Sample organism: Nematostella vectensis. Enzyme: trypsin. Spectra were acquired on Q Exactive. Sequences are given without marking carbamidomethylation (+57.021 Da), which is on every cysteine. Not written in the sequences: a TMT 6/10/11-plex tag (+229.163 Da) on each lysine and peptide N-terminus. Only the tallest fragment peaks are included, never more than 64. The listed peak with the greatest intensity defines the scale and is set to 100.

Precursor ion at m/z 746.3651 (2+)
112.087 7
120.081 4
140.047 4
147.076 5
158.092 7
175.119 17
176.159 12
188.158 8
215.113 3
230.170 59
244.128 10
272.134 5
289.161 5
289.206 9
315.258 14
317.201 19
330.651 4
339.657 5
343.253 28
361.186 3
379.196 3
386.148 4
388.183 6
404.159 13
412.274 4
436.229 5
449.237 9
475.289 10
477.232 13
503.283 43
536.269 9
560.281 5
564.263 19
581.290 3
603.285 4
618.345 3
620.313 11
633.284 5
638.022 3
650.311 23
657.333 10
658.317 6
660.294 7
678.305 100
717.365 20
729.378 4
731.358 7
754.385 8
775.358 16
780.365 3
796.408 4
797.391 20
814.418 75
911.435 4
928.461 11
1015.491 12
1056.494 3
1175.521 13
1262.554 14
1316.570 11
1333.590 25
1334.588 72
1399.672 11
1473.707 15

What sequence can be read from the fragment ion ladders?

Neutral precursor mass: 1490.716 Da, from m/z 746.3651 at charge 2+.

Reading from the C-terminal end, the y series starts at water plus a proton (19.018):
y1 175.119: +156.101 = R
y? 289.161: +114.042 = a mass that would fit N, or G + G
y? 436.229: +147.068 = F
y? 620.313: +184.084 = a gap that may be P + S (this step gives no order)
y? 717.365: +97.052 = P
y? 814.418: +97.053 = P
y? 928.461: +114.043 = N
y? 1015.491: +87.030 = S
y? 1175.521: +160.030 = C(+57.02)
From the end of the y ladder to the whole peptide (MH+): 316.20 = S with the terminal +229.16

The b-ion series, read from the N-terminus, with a start of 1.007 (one proton):
b1 317.201: +316.194 = S with the terminal +229.16
b2 477.232: +160.031 = C(+57.02)
b3 564.263: +87.031 = S
b4 678.305: +114.042 = N
b5 775.358: +97.053 = P
b? 1056.494: +281.136 = an unread stretch

Result: SCSNPP{184.084}F{114.042}R, incomplete where a mass is shown.

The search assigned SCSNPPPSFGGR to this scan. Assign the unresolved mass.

184.084: PS, 184.085 by calculation
114.042: GG, 114.043 by calculation
Peptide mass: 1490.714 Da (calculated).

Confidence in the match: near certain
Annotated peaks: imm. R-NH3 = 112.09; imm. F = 120.08; y1-NH3 = 158.09; y1 = 175.12; y2-NH3 = 215.11; intact tag = 230.17; y3-NH3 = 272.13; y3 = 289.16; a1 = 289.21; b1 = 317.20; internal-PPPS = 379.20; y4 = 436.23; a2 = 449.24; b2 = 477.23; a3 = 536.27; b3 = 564.26; y6-NH3 = 603.29; y6 = 620.31; a4 = 650.31; b4-H2O = 660.29; b4 = 678.31; y7 = 717.37; b5 = 775.36; y8-H2O = 796.41; y8-NH3 = 797.39; y8 = 814.42; y9-NH3 = 911.44; y9 = 928.46; y10 = 1015.49; b8 = 1056.49; y11 = 1175.52